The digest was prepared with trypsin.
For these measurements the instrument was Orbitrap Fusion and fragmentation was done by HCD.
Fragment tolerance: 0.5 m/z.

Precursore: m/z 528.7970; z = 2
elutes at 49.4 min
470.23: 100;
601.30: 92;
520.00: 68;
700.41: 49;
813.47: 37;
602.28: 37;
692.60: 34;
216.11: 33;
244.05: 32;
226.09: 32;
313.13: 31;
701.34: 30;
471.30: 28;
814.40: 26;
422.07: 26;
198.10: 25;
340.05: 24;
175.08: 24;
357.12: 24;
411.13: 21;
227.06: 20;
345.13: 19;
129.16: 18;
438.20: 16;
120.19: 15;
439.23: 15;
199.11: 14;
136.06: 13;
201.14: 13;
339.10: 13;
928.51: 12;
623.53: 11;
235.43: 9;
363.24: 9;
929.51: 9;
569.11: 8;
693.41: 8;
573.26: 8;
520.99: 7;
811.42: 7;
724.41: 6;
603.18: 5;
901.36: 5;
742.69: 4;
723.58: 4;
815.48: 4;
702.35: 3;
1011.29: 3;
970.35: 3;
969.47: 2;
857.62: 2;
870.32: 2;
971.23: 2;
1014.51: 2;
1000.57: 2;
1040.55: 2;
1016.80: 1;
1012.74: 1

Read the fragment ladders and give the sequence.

For the precursor at m/z 528.7970 in charge state 2+, the neutral mass is 1055.579 Da.

y ladder (C-terminus first), start = water + proton (19.018):
y1 175.08: +156.06 = R
y ion 470.23: +295.15 = a gap (residues unknown)
y ion 601.30: +131.07 = M
y ion 700.41: +99.11 = V
y ion 813.47: +113.06 = L/I
y ion 928.51: +115.04 = D
Interval from the last y ion to the full peptide (MH+): 128.08 = K/Q

b series, reading in from the N-terminus, initial value a proton (1.007):
b2 244.05: +243.04 = perhaps D + K/Q, or E + N, or G + W, or R + S (order unknown)
b3 357.12: +113.07 = L/I

Combined: (K/Q)DLVM[295.15]R. These steps give only the mass of each gap. L = Leu or Ile.

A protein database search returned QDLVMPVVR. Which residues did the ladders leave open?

Gap 295.15 -> PVV (295.190)
Total: 1055.580 Da calculated, 1055.579 Da from the precursor.

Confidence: 99%
Fragment annotation: 175.08 -> y1; 216.11 -> a2; 226.09 -> b2-H2O; 244.05 -> b2; 339.10 -> b3-H2O; 340.05 -> b3-NH3; 357.12 -> b3; 438.20 -> b4-H2O; 470.23 -> y4; 471.30 -> y4 isotope; 520.00 -> precursor-H2O++; 601.30 -> y5; 602.28 -> y5 isotope; 700.41 -> y6; 813.47 -> y7; 928.51 -> y8; 929.51 -> y8 isotope